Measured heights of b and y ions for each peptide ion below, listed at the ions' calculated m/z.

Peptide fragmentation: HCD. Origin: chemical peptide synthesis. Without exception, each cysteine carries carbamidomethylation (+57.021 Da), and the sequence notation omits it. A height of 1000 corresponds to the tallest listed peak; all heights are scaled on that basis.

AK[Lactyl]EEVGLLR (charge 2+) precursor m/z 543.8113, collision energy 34
<peaks>
175.119  174 y1;
272.160  278 b2;
288.203  45 y2;
315.161  16 b5++;
401.203  78 b3;
401.287  15 y3;
458.309  224 y4;
508.293  45 y8++;
530.246  26 b4;
557.377  210 y5;
629.314  8 b5;
686.420  331 y6;
815.462  1000 y7;
1015.578  17 y8
</peaks>

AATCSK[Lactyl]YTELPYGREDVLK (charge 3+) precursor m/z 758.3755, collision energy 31
<peaks>
143.081  663 b2;
147.113  1000 y1;
244.129  255 b3;
260.197  299 y2;
302.171  116 y5++;
359.265  177 y3;
474.292  90 y4;
538.790  649 y9++;
542.734  31 b9++;
595.332  458 y10++;
603.335  21 y5;
659.854  51 y11++;
710.378  313 y12++;
729.334  10 b12++;
791.909  706 y13++;
816.457  103 y7;
854.371  163 b7;
891.967  148 y14++;
935.483  797 y15++;
979.521  89 y8;
1076.573  551 y9;
1084.462  22 b9;
1189.658  187 y10;
1318.700  54 y11;
1419.748  66 y12;
1914.854  8 b16
</peaks>

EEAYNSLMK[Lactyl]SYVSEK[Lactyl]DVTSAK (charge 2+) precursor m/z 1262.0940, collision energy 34
<peaks>
147.113  206 y1;
218.150  130 y2;
259.092  364 b2;
305.182  240 y3;
330.130  529 b3;
406.230  714 y4;
505.298  340 y5;
620.325  427 y6;
820.441  478 y7;
949.484  279 y8;
1036.516  982 y9;
1135.584  616 y10;
1298.647  388 y11;
1385.679  1000 y12;
1585.796  463 y13;
1716.836  301 y14
</peaks>

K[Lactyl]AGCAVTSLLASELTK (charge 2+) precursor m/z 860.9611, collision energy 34
<peaks>
147.113  203 y1;
248.160  178 y2;
272.160  542 b2;
329.182  491 b3;
361.245  186 y3;
490.287  92 y4;
577.319  314 y5;
648.356  445 y6;
737.385  37 b14++;
761.440  363 y7;
874.524  147 y8;
961.556  396 y9;
1062.604  1000 y10;
1161.672  543 y11;
1232.710  392 y12;
1449.762  111 y14
</peaks>

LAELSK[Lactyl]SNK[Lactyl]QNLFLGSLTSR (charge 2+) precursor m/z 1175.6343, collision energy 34
<peaks>
175.119  251 y1;
185.128  438 b2;
262.151  189 y2;
314.171  539 b3;
363.199  321 y3;
427.255  98 b4;
476.283  127 y4;
514.287  101 b5;
563.315  250 y5;
620.336  1000 y6;
714.403  47 b6;
733.420  570 y7;
880.489  717 y8;
915.478  62 b8;
993.573  263 y9;
1107.616  450 y10;
1115.594  76 b9;
1235.674  443 y11;
1435.790  303 y12;
1549.833  337 y13;
1636.865  559 y14;
1836.981  127 y15;
1924.013  131 y16
</peaks>

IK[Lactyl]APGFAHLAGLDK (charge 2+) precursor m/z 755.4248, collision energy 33
<peaks>
147.113  158 y1;
262.140  143 y2;
314.207  946 b2;
385.245  525 b3;
432.245  46 y4;
503.282  124 y5;
514.780  37 y10++;
563.306  259 y11++;
598.825  112 y12++;
616.366  123 y6;
753.425  170 y7;
824.462  87 y8;
971.531  70 y9;
1028.552  201 y10;
1125.605  1000 y11;
1196.642  523 y12
</peaks>

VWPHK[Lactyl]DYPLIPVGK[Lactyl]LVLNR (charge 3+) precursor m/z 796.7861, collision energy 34
<peaks>
175.119  126 y1;
286.155  47 b2;
289.162  40 y2;
402.246  76 y3;
499.740  31 b7++;
501.314  102 y4;
520.267  21 b4;
534.332  217 y9++;
548.267  60 b8++;
614.398  128 y5;
720.383  22 b5;
814.515  56 y6;
835.410  47 b6;
871.536  434 y7;
970.604  136 y8;
998.473  280 b7;
1067.657  1000 y9;
1095.526  29 b8;
1180.741  29 y10;
1208.610  206 b9;
1321.694  95 b10
</peaks>

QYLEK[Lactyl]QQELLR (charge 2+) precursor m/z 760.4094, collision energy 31
<peaks>
175.119  699 y1;
288.203  395 y2;
292.129  564 b2;
367.690  2 b5++;
393.727  5 y6++;
401.287  343 y3;
405.213  242 b3;
493.785  77 y7++;
495.748  6 b7++;
530.330  385 y4;
534.256  87 b4;
558.306  36 y8++;
560.269  7 b8++;
614.848  24 y9++;
658.388  709 y5;
696.380  38 y10++;
734.372  38 b5;
786.447  1000 y6;
986.563  940 y7;
990.489  5 b7;
1115.605  876 y8;
1119.532  19 b8;
1228.690  806 y9;
1232.616  2 b9;
1345.700  3 b10;
1391.753  86 y10
</peaks>

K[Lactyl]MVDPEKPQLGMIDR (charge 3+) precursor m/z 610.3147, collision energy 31
<peaks>
175.119  279 y1;
290.146  28 y2;
332.164  459 b2;
403.230  101 y3;
431.232  243 b3;
465.247  188 y8++;
529.295  286 y9++;
534.270  59 y4;
546.259  254 b4;
591.292  192 y5;
593.816  19 y10++;
642.342  962 y11++;
643.312  11 b5;
699.856  471 y12++;
704.376  128 y6;
749.390  388 y13++;
770.399  16 b13++;
772.355  63 b6;
814.910  269 y14++;
832.435  60 y7;
900.450  26 b7;
929.487  1000 y8;
1057.582  103 y9;
1186.625  27 y10;
1283.678  34 y11;
1295.666  16 b11;
1398.705  14 y12
</peaks>

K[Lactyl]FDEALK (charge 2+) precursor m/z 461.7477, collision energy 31
<peaks>
147.113  1000 y1;
260.197  193 y2;
331.234  56 y3;
348.192  195 b2;
460.277  152 y4;
463.219  235 b3;
575.304  481 y5;
592.261  83 b4;
663.298  108 b5;
722.372  658 y6
</peaks>